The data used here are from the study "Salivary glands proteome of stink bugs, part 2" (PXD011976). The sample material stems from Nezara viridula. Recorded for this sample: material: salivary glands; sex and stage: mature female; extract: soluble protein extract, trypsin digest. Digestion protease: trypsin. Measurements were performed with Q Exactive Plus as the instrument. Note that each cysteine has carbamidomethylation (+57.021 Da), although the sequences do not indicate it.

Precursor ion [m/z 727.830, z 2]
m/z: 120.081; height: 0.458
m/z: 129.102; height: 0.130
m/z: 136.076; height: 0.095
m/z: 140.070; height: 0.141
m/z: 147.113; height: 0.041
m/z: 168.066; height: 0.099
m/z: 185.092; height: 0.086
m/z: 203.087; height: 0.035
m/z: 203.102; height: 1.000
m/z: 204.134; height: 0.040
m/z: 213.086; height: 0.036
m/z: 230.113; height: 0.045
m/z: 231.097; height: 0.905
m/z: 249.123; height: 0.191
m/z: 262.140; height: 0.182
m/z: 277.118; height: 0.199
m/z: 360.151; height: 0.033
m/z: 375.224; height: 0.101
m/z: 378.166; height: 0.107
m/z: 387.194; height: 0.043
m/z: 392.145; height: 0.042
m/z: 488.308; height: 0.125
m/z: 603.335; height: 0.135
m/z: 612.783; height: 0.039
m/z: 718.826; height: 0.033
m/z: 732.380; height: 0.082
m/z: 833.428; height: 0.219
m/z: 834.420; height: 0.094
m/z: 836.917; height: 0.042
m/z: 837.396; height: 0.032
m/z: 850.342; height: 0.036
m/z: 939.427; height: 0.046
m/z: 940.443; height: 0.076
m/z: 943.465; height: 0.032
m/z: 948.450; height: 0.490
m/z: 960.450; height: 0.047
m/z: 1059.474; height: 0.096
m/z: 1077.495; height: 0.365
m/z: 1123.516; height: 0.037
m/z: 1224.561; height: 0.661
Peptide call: TEFEDTEDLIDK
Match confidence: firm
PTMs: none | Calculated mass: 1453.6460 Da | Matched intensity: 85% | Bonds covered: 10 of 11 | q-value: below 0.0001 | Order taken from the database: T1-E2
Peak identities:
| m/z | ion |
|---|---|
| 120.081 | immonium F |
| 129.102 | y1-H2O |
| 147.113 | y1 |
| 203.102 | a2 |
| 213.086 | b2-H2O |
| 231.097 | b2 |
| 249.123 | internal EF-CO |
| 262.140 | y2 |
| 277.118 | internal EF |
| 360.151 | b3-H2O |
| 375.224 | y3 |
| 378.166 | b3 |
| 392.145 | internal FED |
| 488.308 | y4 |
| 603.335 | y5 |
| 612.783 | y10^2 |
| 718.826 | parent-H2O^2 |
| 732.380 | y6 |
| 833.428 | y7 |
| 948.450 | y8 |
| 1059.474 | y9-H2O |
| 1077.495 | y9 |
| 1224.561 | y10 |